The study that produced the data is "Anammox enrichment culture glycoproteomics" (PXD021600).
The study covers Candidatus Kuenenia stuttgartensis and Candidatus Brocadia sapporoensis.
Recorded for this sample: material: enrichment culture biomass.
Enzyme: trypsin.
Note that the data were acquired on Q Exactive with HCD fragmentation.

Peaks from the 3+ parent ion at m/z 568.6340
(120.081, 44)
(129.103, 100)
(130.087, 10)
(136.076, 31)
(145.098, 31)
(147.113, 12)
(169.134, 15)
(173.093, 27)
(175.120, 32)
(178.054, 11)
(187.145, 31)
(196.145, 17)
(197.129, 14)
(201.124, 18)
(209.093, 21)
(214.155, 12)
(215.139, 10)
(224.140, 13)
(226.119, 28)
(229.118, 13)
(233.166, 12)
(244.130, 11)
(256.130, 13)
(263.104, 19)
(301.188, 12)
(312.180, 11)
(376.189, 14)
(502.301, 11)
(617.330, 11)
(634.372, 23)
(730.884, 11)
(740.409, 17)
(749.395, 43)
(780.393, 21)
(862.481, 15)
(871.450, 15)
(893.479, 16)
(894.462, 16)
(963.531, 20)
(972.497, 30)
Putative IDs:
1) DKFDLLTMGRPEGPK (very likely, 90%)
Elemental formula: C75H122N20O23S
Theoretical neutral mass: 1702.8712 Da
Intensity explained: 37%
Bond coverage: 6 of 14
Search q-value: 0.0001
Measured neutral mass: 1702.880 Da
Order not fixed by the main ion series: D1-K2, F3-L6, G9-E12, G13-P14
Ion assignments:
(120.081, 44) (imm F)
(129.103, 100) (y1-18)
(130.087, 10) (y1-17)
(136.076, 31) (?)
(145.098, 31) (?)
(147.113, 12) (y1)
(169.134, 15) (?)
(173.093, 27) (?)
(175.120, 32) (?)
(178.054, 11) (?)
(187.145, 31) (?)
(196.145, 17) (?)
(197.129, 14) (?)
(201.124, 18) (?)
(209.093, 21) (?)
(214.155, 12) (?)
(215.139, 10) (?)
(224.140, 13) (?)
(226.119, 28) (b2-18)
(229.118, 13) (?)
(233.166, 12) (?)
(244.130, 11) (b2)
(256.130, 13) (?)
(263.104, 19) (?)
(301.188, 12) (y3)
(312.180, 11) (?)
(376.189, 14) (internal-FDL)
(502.301, 11) (?)
(617.330, 11) (?)
(634.372, 23) (?)
(730.884, 11) (y13^2)
(740.409, 17) (y7)
(749.395, 43) (?)
(780.393, 21) (?)
(862.481, 15) (?)
(871.450, 15) (y8)
(893.479, 16) (?)
(894.462, 16) (?)
(963.531, 20) (?)
(972.497, 30) (y9)
Further peaks fit a co-eluting peptide: TATIDFQLAR, 2+, precursor 568.31. Ions: b2 173.093, y1 175.120, y5 634.372, y6 749.395, y7 862.481, y8 963.531